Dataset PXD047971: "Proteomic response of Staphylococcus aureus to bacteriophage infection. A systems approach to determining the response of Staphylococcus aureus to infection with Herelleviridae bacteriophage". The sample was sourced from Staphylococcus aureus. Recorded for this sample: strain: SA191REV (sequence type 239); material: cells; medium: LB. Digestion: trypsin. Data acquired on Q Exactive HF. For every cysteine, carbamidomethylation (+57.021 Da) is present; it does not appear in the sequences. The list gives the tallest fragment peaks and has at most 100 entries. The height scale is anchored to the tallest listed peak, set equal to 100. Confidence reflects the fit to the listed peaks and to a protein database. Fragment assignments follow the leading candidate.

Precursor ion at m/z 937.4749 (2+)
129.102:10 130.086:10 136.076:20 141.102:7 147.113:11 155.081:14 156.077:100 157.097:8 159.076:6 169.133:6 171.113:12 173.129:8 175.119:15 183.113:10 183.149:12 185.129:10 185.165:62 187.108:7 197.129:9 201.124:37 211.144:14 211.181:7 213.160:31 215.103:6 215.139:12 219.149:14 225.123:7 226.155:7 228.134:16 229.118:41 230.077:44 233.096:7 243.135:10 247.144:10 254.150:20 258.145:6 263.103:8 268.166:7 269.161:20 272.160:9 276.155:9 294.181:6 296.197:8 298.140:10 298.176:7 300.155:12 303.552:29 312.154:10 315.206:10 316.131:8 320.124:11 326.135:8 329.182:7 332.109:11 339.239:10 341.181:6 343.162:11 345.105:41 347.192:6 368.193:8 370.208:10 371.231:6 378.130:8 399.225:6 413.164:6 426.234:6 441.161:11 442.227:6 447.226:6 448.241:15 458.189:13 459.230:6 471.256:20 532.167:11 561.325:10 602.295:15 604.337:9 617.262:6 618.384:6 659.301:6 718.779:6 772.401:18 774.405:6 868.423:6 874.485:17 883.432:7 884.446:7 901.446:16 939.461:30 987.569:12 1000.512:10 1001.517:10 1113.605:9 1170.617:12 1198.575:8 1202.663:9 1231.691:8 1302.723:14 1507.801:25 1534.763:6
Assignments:
| m/z | ion |
|---|---|
| 156.077 | y1 +H |
| 269.161 | y2 +I |
| 370.208 | y3 +T |
| 471.256 | y4 +T |
| 602.295 | y5 +M |
| 772.401 | y7 +GL |
| 901.446 | y8 +E |
| 1000.512 | y9 +V |
| 1113.605 | y10 +L |
| 1170.617 | y11 +G |
| 213.160 | b2 +VL |
| 442.227 | b4 +ND |
| 883.432 | y8-H2O |
| 185.165 | a2 |
| 300.155 | internal EGL |
| 320.124 | internal DFG |
| 343.162 | internal LND |
| 345.105 | internal NDD |
| 378.130 | internal DDF |
| 399.225 | internal GLVE |
| 447.226 | internal LMTT |
| 458.189 | internal LNDD |
| 1001.517 | y9 M+1 |
Top candidate: VLNDDFGLVEGLMTTIH
Match confidence: 99%
Also possible: none found
PTMs: none
Formula: C83H132N20O27S
Theoretical neutral mass: 1872.9292 Da
Intensity explained: 35%
Bonds covered: 12 of 16
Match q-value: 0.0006
Peptide ends: one end was not made by the enzyme
Residues whose order the peaks leave open: V1-L2, N3-D4, D5-F6, G11-L12